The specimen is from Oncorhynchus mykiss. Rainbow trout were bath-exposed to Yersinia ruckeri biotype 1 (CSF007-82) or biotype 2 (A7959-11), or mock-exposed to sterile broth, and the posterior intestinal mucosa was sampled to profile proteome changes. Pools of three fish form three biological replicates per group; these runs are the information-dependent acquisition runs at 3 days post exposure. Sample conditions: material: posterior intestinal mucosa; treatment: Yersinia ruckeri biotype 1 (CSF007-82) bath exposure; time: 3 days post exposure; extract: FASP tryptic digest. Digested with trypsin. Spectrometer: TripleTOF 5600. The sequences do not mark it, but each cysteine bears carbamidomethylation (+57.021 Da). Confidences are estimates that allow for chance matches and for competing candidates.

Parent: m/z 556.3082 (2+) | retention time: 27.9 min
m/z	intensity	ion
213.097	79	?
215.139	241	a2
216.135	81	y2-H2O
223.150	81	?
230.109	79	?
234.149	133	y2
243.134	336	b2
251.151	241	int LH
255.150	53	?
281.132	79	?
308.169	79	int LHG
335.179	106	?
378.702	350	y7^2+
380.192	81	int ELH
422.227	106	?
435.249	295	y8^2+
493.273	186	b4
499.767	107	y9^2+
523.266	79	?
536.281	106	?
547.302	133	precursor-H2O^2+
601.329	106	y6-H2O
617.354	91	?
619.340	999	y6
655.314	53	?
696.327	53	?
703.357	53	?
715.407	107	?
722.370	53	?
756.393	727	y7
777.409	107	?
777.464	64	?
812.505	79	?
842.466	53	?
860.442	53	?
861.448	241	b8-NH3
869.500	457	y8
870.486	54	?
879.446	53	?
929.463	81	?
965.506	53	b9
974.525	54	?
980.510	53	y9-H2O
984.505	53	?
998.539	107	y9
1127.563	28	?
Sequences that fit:
- LELHGVQTSK, confident, 99%
Monoisotopic mass: 1110.6033 Da | Explained intensity: 73% | Bond coverage: 6 of 9 | Neutral mass: 1110.602 Da | Residues whose order the peaks leave open: G5-T8